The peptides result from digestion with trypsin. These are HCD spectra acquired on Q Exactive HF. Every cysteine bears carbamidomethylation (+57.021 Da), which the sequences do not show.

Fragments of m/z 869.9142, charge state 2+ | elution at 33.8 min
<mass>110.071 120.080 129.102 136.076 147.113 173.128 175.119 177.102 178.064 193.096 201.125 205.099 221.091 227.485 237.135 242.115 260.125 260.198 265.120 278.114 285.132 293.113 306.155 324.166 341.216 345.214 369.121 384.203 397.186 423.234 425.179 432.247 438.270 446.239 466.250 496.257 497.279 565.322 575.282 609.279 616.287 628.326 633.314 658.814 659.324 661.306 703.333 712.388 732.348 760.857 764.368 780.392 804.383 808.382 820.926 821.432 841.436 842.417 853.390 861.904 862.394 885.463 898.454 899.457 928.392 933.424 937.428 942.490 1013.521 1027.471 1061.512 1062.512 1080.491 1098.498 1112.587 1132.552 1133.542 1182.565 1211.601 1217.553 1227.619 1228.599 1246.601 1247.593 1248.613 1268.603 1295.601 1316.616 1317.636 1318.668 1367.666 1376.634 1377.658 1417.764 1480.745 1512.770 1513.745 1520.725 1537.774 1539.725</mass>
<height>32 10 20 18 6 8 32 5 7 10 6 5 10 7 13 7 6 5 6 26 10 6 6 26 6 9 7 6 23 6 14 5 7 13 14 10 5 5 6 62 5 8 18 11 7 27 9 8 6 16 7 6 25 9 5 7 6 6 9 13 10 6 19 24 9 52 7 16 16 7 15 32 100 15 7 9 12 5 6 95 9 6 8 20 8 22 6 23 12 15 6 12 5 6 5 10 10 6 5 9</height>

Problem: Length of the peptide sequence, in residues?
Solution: Its length is 15 residues.

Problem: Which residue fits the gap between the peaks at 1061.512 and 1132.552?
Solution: The residue mass of alanine (A) is 71.037, which matches the gap of 71.040.

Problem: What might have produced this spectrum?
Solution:
  VTYENAYGEFVGPHR | 99%

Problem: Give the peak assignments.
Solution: H immonium 110.071 | F immonium 120.080 | Y immonium 136.076 | a2 173.128 | y1 175.119 | b2 201.125 | y4 466.250 | y5 565.322 | y6 712.388 | y13-H2O^2 760.857 | y7 841.436 | y8 898.454 | y9 1061.512 | y10 1132.552 | y11-H2O 1228.599 | y11 1246.601
Apparently also in the isolation window: VKGDLDVAGPNLEGDLK (2+, m/z 870.46): y1 147.113 | y2 260.198 | y4 432.247 | y8 885.463 | y9 942.490 | y10 1013.521 | y12 1227.619